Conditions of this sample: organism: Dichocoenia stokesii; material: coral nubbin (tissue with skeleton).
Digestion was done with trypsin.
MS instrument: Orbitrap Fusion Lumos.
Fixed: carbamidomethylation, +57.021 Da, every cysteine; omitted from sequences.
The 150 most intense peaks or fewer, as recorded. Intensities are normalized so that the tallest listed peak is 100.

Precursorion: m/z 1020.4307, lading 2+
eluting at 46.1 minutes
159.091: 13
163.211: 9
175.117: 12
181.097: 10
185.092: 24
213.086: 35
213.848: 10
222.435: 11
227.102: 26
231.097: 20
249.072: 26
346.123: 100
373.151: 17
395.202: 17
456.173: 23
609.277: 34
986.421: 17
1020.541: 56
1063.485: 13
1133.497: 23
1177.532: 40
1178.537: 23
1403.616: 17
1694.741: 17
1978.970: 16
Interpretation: GEWVHPEIDNPEYQPDD (strong)
PTMs: none; Molecular formula: C90H122N22O33; Mass error: -3.7 ppm; Explained intensity: 67%; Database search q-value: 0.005
Labelled peaks: 159.091 [immonium W] | 185.092 [int. PD-CO] | 213.086 [int. PD] | 227.102 [int. PE] | 249.072 [y2] | 346.123 [y3] | 373.151 [b3] | 456.173 [y4-H2O] | 609.277 [b5] | 1063.485 [b9] | 1177.532 [b10] | 1178.537 [b10 13C] | 1403.616 [b12] | 1694.741 [b14]